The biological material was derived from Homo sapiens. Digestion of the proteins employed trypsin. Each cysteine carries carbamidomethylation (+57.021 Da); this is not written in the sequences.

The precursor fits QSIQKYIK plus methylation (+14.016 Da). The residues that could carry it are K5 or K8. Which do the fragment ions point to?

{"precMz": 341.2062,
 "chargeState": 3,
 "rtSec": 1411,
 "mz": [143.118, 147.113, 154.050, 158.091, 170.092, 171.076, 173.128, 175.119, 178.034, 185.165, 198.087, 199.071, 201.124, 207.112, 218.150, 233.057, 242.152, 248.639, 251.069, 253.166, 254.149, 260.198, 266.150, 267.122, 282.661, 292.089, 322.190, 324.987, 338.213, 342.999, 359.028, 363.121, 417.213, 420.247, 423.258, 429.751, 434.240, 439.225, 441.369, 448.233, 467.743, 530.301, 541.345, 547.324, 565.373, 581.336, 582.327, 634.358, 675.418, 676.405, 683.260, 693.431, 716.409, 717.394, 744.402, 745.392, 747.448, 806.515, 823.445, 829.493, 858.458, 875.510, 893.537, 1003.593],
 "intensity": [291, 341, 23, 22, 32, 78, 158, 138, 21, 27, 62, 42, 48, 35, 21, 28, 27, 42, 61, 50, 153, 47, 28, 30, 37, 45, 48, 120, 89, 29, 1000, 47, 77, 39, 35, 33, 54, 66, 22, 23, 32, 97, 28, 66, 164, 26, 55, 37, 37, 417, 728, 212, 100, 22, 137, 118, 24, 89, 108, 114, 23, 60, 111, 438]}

With the modification on K5 there is a fit to y1 at 147.113, y2 at 260.198 and b7 at 875.510; with it on K8 there is not. The location is K5: QSIQK[Methyl]YIK.

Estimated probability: 0.90
Peak identities: y1 = 147.11; y2 = 260.20; y3 = 423.26; y4 = 565.37; y5 = 693.43; y6 = 806.52; y7 = 893.54; b7 = 875.51; y5-17 = 676.41; b2-18 = 198.09; b2-17 = 199.07; b4-18 = 439.23; b5-18 = 581.34; b5-17 = 582.33; b6-18 = 744.40; b6-17 = 745.39; int(QK[Methyl]Y) = 434.24; int(IQK[Methyl]Y) = 547.32